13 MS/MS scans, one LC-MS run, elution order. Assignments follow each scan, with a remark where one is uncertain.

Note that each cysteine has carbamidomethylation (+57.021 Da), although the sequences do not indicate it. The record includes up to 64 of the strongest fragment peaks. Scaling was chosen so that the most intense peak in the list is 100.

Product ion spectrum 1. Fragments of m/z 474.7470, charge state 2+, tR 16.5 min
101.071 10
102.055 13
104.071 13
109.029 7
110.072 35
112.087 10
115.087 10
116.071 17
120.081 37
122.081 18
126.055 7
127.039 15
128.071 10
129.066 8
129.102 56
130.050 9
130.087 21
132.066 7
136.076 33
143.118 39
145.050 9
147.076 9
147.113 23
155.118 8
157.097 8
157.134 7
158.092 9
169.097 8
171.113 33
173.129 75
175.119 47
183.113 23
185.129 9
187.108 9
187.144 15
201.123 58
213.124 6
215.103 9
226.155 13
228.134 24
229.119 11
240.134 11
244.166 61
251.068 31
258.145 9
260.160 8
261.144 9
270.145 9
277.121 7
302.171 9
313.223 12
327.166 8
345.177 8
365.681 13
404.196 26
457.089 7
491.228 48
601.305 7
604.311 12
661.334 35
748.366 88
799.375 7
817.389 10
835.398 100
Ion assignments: 147.113 y1 +K | 244.166 y2 +P | 404.196 y3 +C | 491.228 y4 +S | 604.311 y5 +L | 661.334 y6 +G | 748.366 y7 +S | 835.398 y8 +S | 201.123 b2 +IS | 345.177 b4 +SG | 129.102 y1-H2O | 130.087 y1-NH3 | 226.155 y2-H2O | 365.681 y7-H2O++ | 817.389 y8-H2O | 183.113 b2-H2O | 270.145 b3-H2O | 327.166 b4-H2O | 173.129 a2 | 260.160 a3 | 143.118 internal GL-CO | 171.113 internal GL | 240.134 internal SGL-H2O | 258.145 internal SGL
Best hit: ISSGLSCPK
Confidence: almost certain, 99%
Formula: C39H69N11O14S; Mass error: +5.1 ppm; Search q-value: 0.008; Order not fixed by the main ion series: none

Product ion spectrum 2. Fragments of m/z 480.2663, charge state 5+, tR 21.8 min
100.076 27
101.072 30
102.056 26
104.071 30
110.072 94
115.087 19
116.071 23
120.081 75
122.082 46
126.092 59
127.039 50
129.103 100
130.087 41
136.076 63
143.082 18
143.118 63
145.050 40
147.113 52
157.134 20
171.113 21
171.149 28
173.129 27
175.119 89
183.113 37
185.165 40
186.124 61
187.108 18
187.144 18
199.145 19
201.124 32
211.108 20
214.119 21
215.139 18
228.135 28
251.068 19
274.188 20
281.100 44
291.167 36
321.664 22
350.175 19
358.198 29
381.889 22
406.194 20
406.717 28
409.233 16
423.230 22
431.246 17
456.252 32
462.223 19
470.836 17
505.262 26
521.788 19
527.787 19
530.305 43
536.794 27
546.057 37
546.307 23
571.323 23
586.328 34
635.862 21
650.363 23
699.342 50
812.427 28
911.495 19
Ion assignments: none made
Best hit: no peptide assigned

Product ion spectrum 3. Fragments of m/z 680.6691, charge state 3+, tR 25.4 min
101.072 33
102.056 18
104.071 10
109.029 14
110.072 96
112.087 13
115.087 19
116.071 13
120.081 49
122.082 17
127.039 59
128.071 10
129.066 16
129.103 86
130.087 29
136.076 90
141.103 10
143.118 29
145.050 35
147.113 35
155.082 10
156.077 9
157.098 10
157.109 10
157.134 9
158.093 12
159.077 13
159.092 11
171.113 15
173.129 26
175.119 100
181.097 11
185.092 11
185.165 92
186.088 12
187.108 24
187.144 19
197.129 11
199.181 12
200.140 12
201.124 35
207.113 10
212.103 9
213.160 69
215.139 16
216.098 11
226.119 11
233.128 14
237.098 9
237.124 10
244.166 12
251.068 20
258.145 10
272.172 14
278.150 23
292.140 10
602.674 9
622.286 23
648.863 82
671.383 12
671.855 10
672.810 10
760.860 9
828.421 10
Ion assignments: none made
Best hit: unassigned

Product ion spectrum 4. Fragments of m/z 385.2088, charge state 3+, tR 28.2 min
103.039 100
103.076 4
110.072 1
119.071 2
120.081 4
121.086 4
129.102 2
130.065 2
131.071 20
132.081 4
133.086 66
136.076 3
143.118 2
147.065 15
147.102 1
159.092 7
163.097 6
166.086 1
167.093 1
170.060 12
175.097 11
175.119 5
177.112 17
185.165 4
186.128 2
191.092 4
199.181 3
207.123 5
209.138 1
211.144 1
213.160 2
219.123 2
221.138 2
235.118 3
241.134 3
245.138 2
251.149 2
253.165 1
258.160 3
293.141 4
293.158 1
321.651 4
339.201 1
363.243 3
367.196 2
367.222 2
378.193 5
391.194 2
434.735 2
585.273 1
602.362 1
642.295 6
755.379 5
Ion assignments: none made
Best hit: unassigned

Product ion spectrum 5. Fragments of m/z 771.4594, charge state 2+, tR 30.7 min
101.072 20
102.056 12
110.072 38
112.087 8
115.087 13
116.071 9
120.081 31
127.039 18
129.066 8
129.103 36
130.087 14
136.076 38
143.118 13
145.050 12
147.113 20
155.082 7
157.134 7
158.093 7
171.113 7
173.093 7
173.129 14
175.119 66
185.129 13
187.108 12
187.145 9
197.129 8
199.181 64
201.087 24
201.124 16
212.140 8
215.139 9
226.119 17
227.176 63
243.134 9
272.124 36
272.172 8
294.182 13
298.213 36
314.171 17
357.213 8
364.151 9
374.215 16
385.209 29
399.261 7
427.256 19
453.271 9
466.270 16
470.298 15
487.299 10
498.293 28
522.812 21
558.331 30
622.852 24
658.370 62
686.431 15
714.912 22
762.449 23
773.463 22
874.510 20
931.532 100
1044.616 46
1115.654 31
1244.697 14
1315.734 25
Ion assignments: none made
Best hit: unassigned

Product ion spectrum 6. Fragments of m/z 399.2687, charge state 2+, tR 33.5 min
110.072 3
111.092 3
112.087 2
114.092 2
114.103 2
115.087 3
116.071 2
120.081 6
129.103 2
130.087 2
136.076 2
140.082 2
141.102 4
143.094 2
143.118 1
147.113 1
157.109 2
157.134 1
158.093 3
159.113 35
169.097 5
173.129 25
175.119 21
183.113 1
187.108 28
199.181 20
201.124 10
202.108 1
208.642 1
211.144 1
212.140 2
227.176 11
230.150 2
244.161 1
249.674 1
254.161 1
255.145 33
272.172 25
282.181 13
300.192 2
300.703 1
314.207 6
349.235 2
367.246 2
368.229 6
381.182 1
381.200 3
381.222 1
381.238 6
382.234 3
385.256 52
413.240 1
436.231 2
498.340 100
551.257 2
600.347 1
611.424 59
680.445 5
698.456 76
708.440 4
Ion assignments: 175.119 y1 +R | 385.256 y3 +PL | 498.340 y4 +L | 249.674 y4++ | 611.424 y5 +L | 698.456 y6 +S | 187.108 b2 +VS | 300.192 b3 +L | 157.109 y1-H2O | 158.093 y1-NH3 | 367.246 y3-H2O | 368.229 y3-NH3 | 680.445 y6-H2O | 169.097 b2-H2O | 282.181 b3-H2O | 159.113 a2 | 173.129 internal SL-CO | 183.113 internal SL-H2O | 199.181 internal LL-CO | 201.124 internal SL | 211.144 internal LP | 227.176 internal LL | 314.207 internal SLL | 112.087 imm R-NH3
Best hit: VSLLPLR
Confidence: more likely than not, 75%

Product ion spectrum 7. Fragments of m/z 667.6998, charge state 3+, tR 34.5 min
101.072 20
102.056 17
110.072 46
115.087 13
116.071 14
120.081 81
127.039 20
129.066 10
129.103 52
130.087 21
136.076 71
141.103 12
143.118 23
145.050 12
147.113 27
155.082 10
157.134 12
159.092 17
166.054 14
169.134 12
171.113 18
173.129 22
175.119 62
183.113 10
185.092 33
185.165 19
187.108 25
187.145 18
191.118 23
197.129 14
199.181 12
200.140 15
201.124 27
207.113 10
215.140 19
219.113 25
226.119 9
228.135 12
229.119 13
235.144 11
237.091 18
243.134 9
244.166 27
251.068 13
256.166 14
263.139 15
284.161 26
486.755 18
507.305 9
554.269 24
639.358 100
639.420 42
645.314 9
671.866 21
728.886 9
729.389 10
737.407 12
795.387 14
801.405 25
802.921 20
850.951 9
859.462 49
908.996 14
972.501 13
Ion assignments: 147.113 y1 +K | 507.305 y4 +FGR | 795.387 y6 +QC | 802.921 y14++ | 859.462 y15++ +L | 908.996 y16++ +V | 185.092 b2 +(+42.01)-AA | 284.161 b3 +V | 129.103 y1-H2O | 130.087 y1-NH3 | 850.951 y15-NH3++ | 256.166 a3 | 101.072 imm Q | 120.081 imm F
Best hit: (+42.01)-AAVLTRPTPGTVQCFGRK
Confidence: highly likely, 90%
Formula: C87H145N27O25S; Mass error: +7.5 ppm; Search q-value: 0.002; Order not fixed by the main ion series: A1-A2, T5-V12, Q13-C14, F15-R17

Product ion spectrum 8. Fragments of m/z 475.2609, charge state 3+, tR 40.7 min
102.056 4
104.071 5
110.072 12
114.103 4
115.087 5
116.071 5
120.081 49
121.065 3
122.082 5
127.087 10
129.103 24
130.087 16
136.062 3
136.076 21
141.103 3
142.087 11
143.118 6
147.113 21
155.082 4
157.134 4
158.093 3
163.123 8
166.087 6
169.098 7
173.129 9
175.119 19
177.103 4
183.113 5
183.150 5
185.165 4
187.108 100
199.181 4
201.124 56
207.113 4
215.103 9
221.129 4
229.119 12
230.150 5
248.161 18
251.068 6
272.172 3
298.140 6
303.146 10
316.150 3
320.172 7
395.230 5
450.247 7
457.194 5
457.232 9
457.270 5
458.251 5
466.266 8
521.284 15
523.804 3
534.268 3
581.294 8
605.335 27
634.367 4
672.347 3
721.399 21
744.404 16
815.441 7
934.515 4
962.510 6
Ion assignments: 147.113 y1 +K | 248.161 y2 +T | 395.230 y3 +F | 466.266 y4 +A | 581.294 y5 +D | 523.804 y9++ | 605.335 y10++ +Y | 215.103 b2 +DV | 534.268 b4 +YR | 744.404 b6 +PL | 129.103 y1-H2O | 130.087 y1-NH3 | 230.150 y2-H2O | 116.071 y2-NH3++ | 187.108 a2 | 320.172 internal YR | 120.081 imm F | 136.076 imm Y
Best hit: DVYRPLVDAFTK
Confidence: almost certain, 99%
Formula: C66H102N16O19; Mass error: +7.1 ppm; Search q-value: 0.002; Order not fixed by the main ion series: D1-V2, P5-L6

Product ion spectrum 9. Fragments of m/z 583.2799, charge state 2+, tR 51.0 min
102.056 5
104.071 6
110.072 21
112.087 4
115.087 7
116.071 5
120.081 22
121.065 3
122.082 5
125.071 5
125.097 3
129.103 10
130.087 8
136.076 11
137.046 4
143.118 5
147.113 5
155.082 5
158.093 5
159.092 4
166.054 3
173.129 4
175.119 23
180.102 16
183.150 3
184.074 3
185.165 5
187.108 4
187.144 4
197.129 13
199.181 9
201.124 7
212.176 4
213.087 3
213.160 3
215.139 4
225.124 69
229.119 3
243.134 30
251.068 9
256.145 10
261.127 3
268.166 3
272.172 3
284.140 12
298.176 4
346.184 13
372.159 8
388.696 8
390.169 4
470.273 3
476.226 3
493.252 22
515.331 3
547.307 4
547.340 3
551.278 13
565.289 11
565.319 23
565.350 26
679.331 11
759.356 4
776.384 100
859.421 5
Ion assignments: 175.119 y1 +R | 346.184 y4 +GGG | 493.252 y5 +F | 679.331 y6 +W | 776.384 y7 +P | 388.696 y7++ | 243.134 b2 +(+42.01)-SL | 390.169 b3 +M(+15.99) | 158.093 y1-NH3 | 476.226 y5-NH3 | 759.356 y7-NH3 | 859.421 y8-CH4SO | 225.124 b2-H2O | 372.159 b3-H2O | 102.056 a1 | 215.139 a2 | 551.278 p-CH4SO++ | 256.145 internal PW-CO | 261.127 internal LM(+15.99) | 284.140 internal PW | 112.087 imm R-NH3 | 120.081 imm F | 159.092 imm W
Best hit: (+42.01)-SLM(+15.99)PWFGGGR
Confidence: highly likely, 95%
Formula: C53H76N14O14S; Mass error: +5.7 ppm; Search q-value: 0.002; Order not fixed by the main ion series: S1-L2

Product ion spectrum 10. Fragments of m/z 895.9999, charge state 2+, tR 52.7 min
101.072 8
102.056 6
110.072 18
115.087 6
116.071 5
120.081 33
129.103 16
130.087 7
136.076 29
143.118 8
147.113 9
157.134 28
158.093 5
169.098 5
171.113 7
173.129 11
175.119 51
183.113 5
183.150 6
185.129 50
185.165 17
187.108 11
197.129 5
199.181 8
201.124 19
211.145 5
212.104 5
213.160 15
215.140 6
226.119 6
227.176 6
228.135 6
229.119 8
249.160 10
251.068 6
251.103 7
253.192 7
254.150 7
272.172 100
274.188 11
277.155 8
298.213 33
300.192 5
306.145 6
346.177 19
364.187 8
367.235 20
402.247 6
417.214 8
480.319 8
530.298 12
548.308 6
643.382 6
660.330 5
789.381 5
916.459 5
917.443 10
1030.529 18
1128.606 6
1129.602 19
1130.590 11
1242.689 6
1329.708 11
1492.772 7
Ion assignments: none made
Best hit: no confident match

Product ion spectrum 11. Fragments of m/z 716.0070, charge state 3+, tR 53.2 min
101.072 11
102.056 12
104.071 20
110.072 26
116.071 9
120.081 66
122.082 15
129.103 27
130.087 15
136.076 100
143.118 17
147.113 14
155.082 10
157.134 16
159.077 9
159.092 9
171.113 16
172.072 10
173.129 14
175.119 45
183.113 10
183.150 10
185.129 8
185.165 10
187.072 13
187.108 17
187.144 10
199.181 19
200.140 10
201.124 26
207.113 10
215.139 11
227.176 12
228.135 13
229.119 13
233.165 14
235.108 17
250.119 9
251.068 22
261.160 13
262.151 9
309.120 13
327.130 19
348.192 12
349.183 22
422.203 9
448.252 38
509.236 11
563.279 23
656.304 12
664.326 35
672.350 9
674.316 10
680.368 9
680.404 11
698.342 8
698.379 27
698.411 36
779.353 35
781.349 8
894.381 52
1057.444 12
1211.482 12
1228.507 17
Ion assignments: 175.119 y1 +R | 262.151 y2 +S | 349.183 y3 +S | 448.252 y4 +V | 563.279 y5 +D | 664.326 y6 +T | 779.353 y7 +D | 894.381 y8 +D | 1057.444 y9 +Y | 1228.507 y11 +GN | 187.072 b2 +EG | 1211.482 y11-NH3 | 327.130 b4-H2O | 674.316 b7-H2O | 102.056 a1 | 159.077 a2 | 143.118 internal LG-CO | 171.113 internal LG | 172.072 internal GN | 173.129 internal SL-CO | 183.113 internal SL-H2O | 187.108 internal VS | 199.181 internal IL-CO | 201.124 internal SL | 207.113 internal SF-CO | 227.176 internal IL | 233.165 internal FI-CO | 235.108 internal SF | 261.160 internal FI | 348.192 internal LSF | 120.081 imm F | 136.076 imm Y
Best hit: EGASLSFILGNYDDTDVSSR
Confidence: almost certain, 99%
Formula: C91H140N24O36; Mass error: +6.0 ppm; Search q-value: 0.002; Order not fixed by the main ion series: E1-G2, A3-L9, G10-N11

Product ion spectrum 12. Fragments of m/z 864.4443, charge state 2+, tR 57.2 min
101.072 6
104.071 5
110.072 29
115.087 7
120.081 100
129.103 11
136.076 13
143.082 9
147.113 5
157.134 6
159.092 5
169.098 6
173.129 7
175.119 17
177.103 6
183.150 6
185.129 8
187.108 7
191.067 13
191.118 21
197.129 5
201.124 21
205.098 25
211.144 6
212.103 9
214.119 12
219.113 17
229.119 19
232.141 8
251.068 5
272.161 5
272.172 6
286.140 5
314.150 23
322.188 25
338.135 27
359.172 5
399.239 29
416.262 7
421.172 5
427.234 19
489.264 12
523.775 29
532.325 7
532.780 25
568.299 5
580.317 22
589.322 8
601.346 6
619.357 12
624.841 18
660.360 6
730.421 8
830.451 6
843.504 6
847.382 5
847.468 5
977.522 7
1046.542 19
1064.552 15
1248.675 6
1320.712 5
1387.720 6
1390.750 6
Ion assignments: none made
Best hit: unknown

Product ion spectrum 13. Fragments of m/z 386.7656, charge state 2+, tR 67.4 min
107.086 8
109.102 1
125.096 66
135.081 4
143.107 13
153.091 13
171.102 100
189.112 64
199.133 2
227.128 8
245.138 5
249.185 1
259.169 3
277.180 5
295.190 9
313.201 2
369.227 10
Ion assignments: none made
Best hit: no reliable match

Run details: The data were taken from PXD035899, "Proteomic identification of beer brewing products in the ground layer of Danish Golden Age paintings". Palaeoproteomic analysis of the ground layer of canvas paintings from the Danish Golden Age, to identify the protein-based materials used. Samples from ten paintings were digested and measured by LC-MS/MS alongside laboratory blanks, and the data were also processed with a metabolomics workflow. Recorded for this sample: material: painting ground layer (canvas). The digest was prepared with trypsin. Measured on Q Exactive HF (HCD).